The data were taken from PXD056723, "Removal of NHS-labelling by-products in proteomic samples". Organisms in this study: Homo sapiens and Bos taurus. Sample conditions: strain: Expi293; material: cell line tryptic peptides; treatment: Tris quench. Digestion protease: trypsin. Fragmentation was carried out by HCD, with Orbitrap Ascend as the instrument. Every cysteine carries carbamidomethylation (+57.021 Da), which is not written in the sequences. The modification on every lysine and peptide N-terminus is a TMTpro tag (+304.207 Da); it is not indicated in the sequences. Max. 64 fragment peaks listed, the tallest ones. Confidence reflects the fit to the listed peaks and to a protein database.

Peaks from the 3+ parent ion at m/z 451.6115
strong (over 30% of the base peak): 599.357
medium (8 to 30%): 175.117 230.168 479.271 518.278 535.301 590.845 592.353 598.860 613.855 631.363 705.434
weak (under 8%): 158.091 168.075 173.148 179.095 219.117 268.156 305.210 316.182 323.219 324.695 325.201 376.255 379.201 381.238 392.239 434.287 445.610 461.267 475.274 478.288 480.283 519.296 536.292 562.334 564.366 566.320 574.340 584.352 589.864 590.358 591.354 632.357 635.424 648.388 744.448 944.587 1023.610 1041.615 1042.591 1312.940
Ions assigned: y(1)-NH3 158.09, y(1) 175.12, y(4) 2+ 268.16, cleaved tag 305.21, y(5)-NH3 2+ 316.18, y(5) 2+ 324.70, y(6) 2+ 381.24, b(1) 392.24, prec-H2O 3+ 445.61, b(2)-H2O 461.27, y(3) 478.29, b(2) 479.27, y(4)-NH3 518.28, y(4) 535.30, a(3) 564.37, b(3)-H2O 574.34, b(8) 2+ 589.86, b(3) 592.35, y(5)-NH3 631.36, y(5) 648.39, b(4) 705.43, y(6)-NH3 744.45
What it could be:
#1 SSLLLGFRR, 99%
Modifications: only the fixed ones
Calculated monoisotopic mass: 1351.8261 Da
Mass error: -9.9 ppm
Bond coverage: 7 of 8
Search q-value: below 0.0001
Species: Homo sapiens
Neutral mass: 1351.813 Da